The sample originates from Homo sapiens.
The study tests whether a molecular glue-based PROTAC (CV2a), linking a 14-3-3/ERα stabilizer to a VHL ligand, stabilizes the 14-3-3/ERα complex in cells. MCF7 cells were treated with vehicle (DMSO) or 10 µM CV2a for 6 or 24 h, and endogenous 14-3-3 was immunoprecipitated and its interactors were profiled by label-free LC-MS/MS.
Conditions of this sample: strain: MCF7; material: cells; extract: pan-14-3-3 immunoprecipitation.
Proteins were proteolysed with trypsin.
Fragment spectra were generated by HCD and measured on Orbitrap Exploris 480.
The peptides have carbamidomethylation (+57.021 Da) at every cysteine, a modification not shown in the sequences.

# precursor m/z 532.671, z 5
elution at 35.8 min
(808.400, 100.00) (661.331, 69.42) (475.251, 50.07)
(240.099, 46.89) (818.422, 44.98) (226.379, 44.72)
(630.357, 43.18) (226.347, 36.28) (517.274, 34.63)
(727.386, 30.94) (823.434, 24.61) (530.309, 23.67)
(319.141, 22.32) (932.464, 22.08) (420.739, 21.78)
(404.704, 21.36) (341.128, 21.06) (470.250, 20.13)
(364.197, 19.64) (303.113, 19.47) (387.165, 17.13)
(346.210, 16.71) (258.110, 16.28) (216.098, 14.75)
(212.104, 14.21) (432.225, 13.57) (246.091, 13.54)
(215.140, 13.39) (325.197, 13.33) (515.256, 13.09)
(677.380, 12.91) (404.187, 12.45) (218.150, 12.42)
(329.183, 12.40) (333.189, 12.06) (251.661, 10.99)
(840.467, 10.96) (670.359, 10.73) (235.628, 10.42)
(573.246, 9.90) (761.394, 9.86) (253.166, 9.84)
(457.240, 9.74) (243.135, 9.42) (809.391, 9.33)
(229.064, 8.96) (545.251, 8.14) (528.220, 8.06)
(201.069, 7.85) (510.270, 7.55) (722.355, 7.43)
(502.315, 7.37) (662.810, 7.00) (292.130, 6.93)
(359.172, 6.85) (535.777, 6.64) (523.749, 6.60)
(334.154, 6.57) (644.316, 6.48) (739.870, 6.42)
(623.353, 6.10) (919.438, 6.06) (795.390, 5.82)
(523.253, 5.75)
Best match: LRPYFEGLSHSSSQTEIGSIHSAR (fairly high, 90%)
Modifications: none; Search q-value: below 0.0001; Observed mass: 2658.319 Da; Residues the ladder does not order: L1-Y4, E6-G7, L8-Q14, T15-E16, S19-I20, S22-R24
Peak annotations: y3 333.189 | y4 470.250 | y4++ 235.628 | y6 670.359 | y7 727.386 | y7++ 364.197 | y7+++ 243.135 | y8 840.467 | y8++ 420.739 | b4 530.309 | b5 677.380 | b7++ 432.225 | b14++ 795.390 | b2-NH3 253.166 | b13-H2O++ 722.355 | a4 502.315
Looks chimeric with: MNGMLLNDR (2+, m/z 532.25): b2 246.091 | b3 303.113 | y3 404.187 | y4 517.274 | y5 630.357 | y6 761.394 | y7 818.422 | y8 932.464